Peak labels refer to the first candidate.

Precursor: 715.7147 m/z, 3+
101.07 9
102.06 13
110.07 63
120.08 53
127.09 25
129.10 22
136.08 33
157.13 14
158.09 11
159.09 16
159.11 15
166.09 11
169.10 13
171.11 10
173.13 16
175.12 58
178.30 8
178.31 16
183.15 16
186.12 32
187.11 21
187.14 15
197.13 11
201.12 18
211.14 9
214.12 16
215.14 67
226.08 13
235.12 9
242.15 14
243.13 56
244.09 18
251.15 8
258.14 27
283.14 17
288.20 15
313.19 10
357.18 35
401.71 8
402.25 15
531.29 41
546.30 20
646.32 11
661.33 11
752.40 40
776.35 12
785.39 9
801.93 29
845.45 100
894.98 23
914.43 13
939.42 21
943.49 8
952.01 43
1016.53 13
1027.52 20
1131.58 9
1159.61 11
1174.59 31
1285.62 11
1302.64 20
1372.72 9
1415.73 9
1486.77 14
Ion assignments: 175.12 -> y1 +R, 288.20 -> y2 +I, 402.25 -> y3 +N, 531.29 -> y4 +E, 646.32 -> y5 +D, 401.71 -> y6^2 +R, 752.40 -> y12^2, 801.93 -> y13^2 +V, 845.45 -> y14^2 +S, 894.98 -> y15^2 +V, 952.01 -> y16^2 +N, 1016.53 -> y17^2 +E, 243.13 -> b2 +LE, 357.18 -> b3 +N, 158.09 -> y1-17, 785.39 -> y6-17, 914.43 -> y7-17, 1027.52 -> y8-17, 1174.59 -> y9-17, 1302.64 -> y10-17, 1415.73 -> y11-17, 1486.77 -> y12-17, 943.49 -> y16-17^2, 215.14 -> a2, 159.11 -> int VS-28, 169.10 -> int VS-18, 171.11 -> int VA, 186.12 -> int NV-28, 187.11 -> int VS, 214.12 -> int NV, 226.08 -> int EN-18, 242.15 -> int LQ, 244.09 -> int EN, 258.14 -> int SVA, 313.19 -> int ALQ, 101.07 -> Imm-Q, 102.06 -> Imm-E, 120.08 -> Imm-F
Match: LENVSVALQFLERDENIR
Match probability: 99%
Alternatives: -
Elemental formula: C93H153N27O31
Theoretical neutral mass: 2144.1226 Da
Mass error: -0.1 ppm
Bond coverage: 12 of 17

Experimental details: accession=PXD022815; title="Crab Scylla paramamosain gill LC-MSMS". Taxonomy: Scylla paramamosain. Enzyme used for proteolysis: trypsin. Acquisition: HCD on Orbitrap Fusion Lumos.